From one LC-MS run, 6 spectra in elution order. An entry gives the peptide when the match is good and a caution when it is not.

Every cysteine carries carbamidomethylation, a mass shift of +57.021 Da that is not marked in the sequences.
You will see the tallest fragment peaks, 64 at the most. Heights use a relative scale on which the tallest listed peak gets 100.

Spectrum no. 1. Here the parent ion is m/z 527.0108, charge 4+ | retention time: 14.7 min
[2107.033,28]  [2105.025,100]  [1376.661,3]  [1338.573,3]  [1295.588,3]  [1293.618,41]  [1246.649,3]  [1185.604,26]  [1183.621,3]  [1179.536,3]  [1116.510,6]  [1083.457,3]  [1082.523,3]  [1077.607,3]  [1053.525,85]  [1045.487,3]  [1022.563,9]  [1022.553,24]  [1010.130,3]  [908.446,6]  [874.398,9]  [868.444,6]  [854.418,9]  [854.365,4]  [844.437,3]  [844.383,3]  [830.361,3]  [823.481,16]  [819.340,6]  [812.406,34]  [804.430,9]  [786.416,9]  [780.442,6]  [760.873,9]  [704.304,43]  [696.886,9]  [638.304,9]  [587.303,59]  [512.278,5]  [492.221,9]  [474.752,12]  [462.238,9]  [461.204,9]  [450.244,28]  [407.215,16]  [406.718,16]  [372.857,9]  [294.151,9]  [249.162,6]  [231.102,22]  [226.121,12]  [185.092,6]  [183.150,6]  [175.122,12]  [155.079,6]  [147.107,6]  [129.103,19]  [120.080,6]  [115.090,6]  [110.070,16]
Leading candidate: [-17.0265]-QTDEKHPTYPLPQHGFAR
Confidence: high, 90%
Fragment annotation:
[2107.033,28](?)  [2105.025,100](precursor)  [1376.661,3](?)  [1338.573,3](?)  [1295.588,3](?)  [1293.618,41](b11)  [1246.649,3](?)  [1185.604,26](y10)  [1183.621,3](?)  [1179.536,3](?)  [1116.510,6](?)  [1083.457,3](b9)  [1082.523,3](?)  [1077.607,3](?)  [1053.525,85](?)  [1045.487,3](?)  [1022.563,9](?)  [1022.553,24](y9)  [1010.130,3](?)  [908.446,6](?)  [874.398,9](?)  [868.444,6](?)  [854.418,9](?)  [854.365,4](?)  [844.437,3](?)  [844.383,3](?)  [830.361,3](?)  [823.481,16](?)  [819.340,6](?)  [812.406,34](y7)  [804.430,9](?)  [786.416,9](?)  [780.442,6](?)  [760.873,9](?)  [704.304,43](b6-H2O)  [696.886,9](?)  [638.304,9](b11-H2O(2+))  [587.303,59](y5)  [512.278,5](?)  [492.221,9](?)  [474.752,12](?)  [462.238,9](?)  [461.204,9](?)  [450.244,28](y4)  [407.215,16](?)  [406.718,16](y7(2+))  [372.857,9](?)  [294.151,9](y5(2+))  [249.162,6](?)  [231.102,22](?)  [226.121,12](?)  [185.092,6](a2)  [183.150,6](?)  [175.122,12](y1)  [155.079,6](?)  [147.107,6](?)  [129.103,19](?)  [120.080,6](immonium F)  [115.090,6](?)  [110.070,16](immonium H)

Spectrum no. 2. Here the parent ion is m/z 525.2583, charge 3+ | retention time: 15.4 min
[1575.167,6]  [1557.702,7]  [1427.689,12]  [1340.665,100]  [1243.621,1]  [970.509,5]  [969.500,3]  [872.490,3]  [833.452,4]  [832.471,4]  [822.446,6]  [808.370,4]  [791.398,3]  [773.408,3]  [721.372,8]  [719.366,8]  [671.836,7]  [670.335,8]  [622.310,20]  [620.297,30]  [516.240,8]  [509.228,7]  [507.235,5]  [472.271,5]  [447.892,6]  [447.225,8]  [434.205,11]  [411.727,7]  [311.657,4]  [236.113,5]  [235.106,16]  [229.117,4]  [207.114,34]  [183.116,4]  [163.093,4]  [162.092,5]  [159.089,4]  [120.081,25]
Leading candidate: FSPDGTHLVSVGSDR
Confidence: high, 90%
Fragment annotation:
[1575.167,6](?)  [1557.702,7](?)  [1427.689,12](?)  [1340.665,100](?)  [1243.621,1](?)  [970.509,5](?)  [969.500,3](y9)  [872.490,3](?)  [833.452,4](?)  [832.471,4](?)  [822.446,6](?)  [808.370,4](?)  [791.398,3](?)  [773.408,3](?)  [721.372,8](?)  [719.366,8](y7)  [671.836,7](?)  [670.335,8](y13(2+))  [622.310,20](?)  [620.297,30](y6)  [516.240,8](y5-NH3)  [509.228,7](?)  [507.235,5](?)  [472.271,5](?)  [447.892,6](?)  [447.225,8](y13(3+))  [434.205,11](y4)  [411.727,7](?)  [311.657,4](?)  [236.113,5](?)  [235.106,16](b2)  [229.117,4](?)  [207.114,34](a2)  [183.116,4](?)  [163.093,4](?)  [162.092,5](?)  [159.089,4](?)  [120.081,25](immonium F)

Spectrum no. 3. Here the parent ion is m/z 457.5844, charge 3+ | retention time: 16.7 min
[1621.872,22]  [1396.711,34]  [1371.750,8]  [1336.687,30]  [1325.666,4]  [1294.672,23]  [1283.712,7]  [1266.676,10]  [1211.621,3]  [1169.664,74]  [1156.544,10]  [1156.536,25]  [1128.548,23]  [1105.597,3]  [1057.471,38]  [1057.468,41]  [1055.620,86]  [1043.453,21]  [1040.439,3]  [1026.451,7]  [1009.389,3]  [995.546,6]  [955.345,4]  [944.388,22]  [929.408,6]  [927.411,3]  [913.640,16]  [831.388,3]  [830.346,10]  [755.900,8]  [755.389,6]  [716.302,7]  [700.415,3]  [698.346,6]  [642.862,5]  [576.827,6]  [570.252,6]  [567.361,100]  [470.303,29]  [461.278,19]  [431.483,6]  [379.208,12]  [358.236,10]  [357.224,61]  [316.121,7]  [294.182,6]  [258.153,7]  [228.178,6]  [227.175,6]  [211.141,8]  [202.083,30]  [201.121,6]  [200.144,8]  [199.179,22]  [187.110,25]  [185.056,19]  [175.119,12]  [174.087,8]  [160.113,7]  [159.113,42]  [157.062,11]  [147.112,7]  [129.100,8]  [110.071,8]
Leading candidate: SNNPDRLLSNLK
Confidence: high, 90%
Fragment annotation:
[1621.872,22](?)  [1396.711,34](?)  [1371.750,8](?)  [1336.687,30](?)  [1325.666,4](?)  [1294.672,23](?)  [1283.712,7](y11)  [1266.676,10](y11-NH3)  [1211.621,3](?)  [1169.664,74](y10)  [1156.544,10](?)  [1156.536,25](?)  [1128.548,23](?)  [1105.597,3](?)  [1057.471,38](?)  [1057.468,41](?)  [1055.620,86](y9)  [1043.453,21](?)  [1040.439,3](?)  [1026.451,7](?)  [1009.389,3](?)  [995.546,6](?)  [955.345,4](?)  [944.388,22](?)  [929.408,6](?)  [927.411,3](?)  [913.640,16](?)  [831.388,3](?)  [830.346,10](?)  [755.900,8](?)  [755.389,6](?)  [716.302,7](?)  [700.415,3](?)  [698.346,6](?)  [642.862,5](?)  [576.827,6](y10-NH3(2+))  [570.252,6](?)  [567.361,100](?)  [470.303,29](?)  [461.278,19](y4)  [431.483,6](?)  [379.208,12](?)  [358.236,10](?)  [357.224,61](?)  [316.121,7](b3)  [294.182,6](?)  [258.153,7](?)  [228.178,6](?)  [227.175,6](?)  [211.141,8](?)  [202.083,30](b2)  [201.121,6](?)  [200.144,8](?)  [199.179,22](?)  [187.110,25](?)  [185.056,19](b2-NH3)  [175.119,12](?)  [174.087,8](a2)  [160.113,7](?)  [159.113,42](?)  [157.062,11](?)  [147.112,7](y1)  [129.100,8](?)  [110.071,8](?)

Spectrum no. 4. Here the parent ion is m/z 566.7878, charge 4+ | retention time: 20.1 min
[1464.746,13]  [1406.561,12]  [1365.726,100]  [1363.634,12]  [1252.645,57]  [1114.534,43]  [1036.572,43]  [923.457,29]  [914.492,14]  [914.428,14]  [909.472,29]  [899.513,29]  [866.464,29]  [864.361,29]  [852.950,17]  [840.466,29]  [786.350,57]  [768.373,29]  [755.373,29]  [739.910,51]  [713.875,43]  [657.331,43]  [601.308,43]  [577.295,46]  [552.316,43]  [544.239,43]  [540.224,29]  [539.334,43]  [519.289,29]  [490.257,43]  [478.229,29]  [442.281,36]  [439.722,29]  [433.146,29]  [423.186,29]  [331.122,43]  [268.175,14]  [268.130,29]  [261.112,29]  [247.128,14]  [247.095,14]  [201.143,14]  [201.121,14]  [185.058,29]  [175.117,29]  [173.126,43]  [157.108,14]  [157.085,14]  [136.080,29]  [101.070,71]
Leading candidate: DSQVNQNLLESHSFINYKK
Confidence: high, 90%
Fragment annotation:
[1464.746,13](?)  [1406.561,12](?)  [1365.726,100](y11)  [1363.634,12](?)  [1252.645,57](y10)  [1114.534,43](?)  [1036.572,43](y8)  [923.457,29](?)  [914.492,14](?)  [914.428,14](?)  [909.472,29](y15-NH3(2+))  [899.513,29](y7)  [866.464,29](?)  [864.361,29](?)  [852.950,17](?)  [840.466,29](?)  [786.350,57](b7)  [768.373,29](?)  [755.373,29](?)  [739.910,51](y12(2+))  [713.875,43](?)  [657.331,43](?)  [601.308,43](?)  [577.295,46](?)  [552.316,43](y4)  [544.239,43](b5)  [540.224,29](?)  [539.334,43](?)  [519.289,29](?)  [490.257,43](?)  [478.229,29](?)  [442.281,36](?)  [439.722,29](?)  [433.146,29](?)  [423.186,29](?)  [331.122,43](b3)  [268.175,14](?)  [268.130,29](?)  [261.112,29](?)  [247.128,14](?)  [247.095,14](?)  [201.143,14](?)  [201.121,14](?)  [185.058,29](b2-H2O)  [175.117,29](?)  [173.126,43](?)  [157.108,14](?)  [157.085,14](?)  [136.080,29](?)  [101.070,71](immonium Q)

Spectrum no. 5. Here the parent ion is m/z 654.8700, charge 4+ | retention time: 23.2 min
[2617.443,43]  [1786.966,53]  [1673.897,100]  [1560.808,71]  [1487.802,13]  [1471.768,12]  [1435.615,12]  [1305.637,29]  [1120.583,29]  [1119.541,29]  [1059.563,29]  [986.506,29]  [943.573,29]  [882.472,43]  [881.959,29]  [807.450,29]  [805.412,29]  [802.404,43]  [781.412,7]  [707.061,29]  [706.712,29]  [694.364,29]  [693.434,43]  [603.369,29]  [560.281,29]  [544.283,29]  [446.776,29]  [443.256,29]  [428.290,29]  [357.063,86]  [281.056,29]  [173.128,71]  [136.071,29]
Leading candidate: VTGKLPPHIISDLAEQNVIYRPR
Confidence: low, 60%
Other possibilities: something unlisted, low, 40%
Fragment annotation:
[2617.443,43](?)  [1786.966,53](y15)  [1673.897,100](y14)  [1560.808,71](y13)  [1487.802,13](?)  [1471.768,12](?)  [1435.615,12](?)  [1305.637,29](?)  [1120.583,29](?)  [1119.541,29](?)  [1059.563,29](y18(2+))  [986.506,29](?)  [943.573,29](b9)  [882.472,43](?)  [881.959,29](?)  [807.450,29](?)  [805.412,29](?)  [802.404,43](?)  [781.412,7](?)  [707.061,29](?)  [706.712,29](y18(3+))  [694.364,29](?)  [693.434,43](b7)  [603.369,29](?)  [560.281,29](?)  [544.283,29](?)  [446.776,29](?)  [443.256,29](?)  [428.290,29](?)  [357.063,86](?)  [281.056,29](?)  [173.128,71](a2)  [136.071,29](?)

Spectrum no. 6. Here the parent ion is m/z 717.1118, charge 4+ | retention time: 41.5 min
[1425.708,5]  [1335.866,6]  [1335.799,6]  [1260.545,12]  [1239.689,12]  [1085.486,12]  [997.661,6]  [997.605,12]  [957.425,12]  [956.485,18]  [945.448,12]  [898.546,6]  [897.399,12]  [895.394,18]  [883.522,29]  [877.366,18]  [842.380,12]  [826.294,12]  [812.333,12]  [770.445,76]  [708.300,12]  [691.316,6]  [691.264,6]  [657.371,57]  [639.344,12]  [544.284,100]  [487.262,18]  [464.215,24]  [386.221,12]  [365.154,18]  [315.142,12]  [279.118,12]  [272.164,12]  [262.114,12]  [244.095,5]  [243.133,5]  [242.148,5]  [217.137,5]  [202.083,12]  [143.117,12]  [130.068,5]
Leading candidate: SNYVFNSTIDGIEDADQILLIGTNPR
Confidence: high, 90%
Fragment annotation:
[1425.708,5](?)  [1335.866,6](?)  [1335.799,6](?)  [1260.545,12](?)  [1239.689,12](y11)  [1085.486,12](?)  [997.661,6](?)  [997.605,12](?)  [957.425,12](?)  [956.485,18](?)  [945.448,12](?)  [898.546,6](?)  [897.399,12](?)  [895.394,18](b8-H2O)  [883.522,29](y8)  [877.366,18](?)  [842.380,12](?)  [826.294,12](?)  [812.333,12](?)  [770.445,76](y7)  [708.300,12](b6-NH3)  [691.316,6](?)  [691.264,6](?)  [657.371,57](y6)  [639.344,12](?)  [544.284,100](y5)  [487.262,18](y4)  [464.215,24](b4)  [386.221,12](y3)  [365.154,18](?)  [315.142,12](?)  [279.118,12](?)  [272.164,12](?)  [262.114,12](?)  [244.095,5](internal-DQ)  [243.133,5](internal-IE)  [242.148,5](internal-QI)  [217.137,5](?)  [202.083,12](b2)  [143.117,12](?)  [130.068,5](?)

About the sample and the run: Experimental condition: organism: Schwanniomyces etchellsii; strain: CECT 11406; material: yeast cells. Proteins were proteolysed with trypsin. MS/MS acquired on TripleTOF 6600+.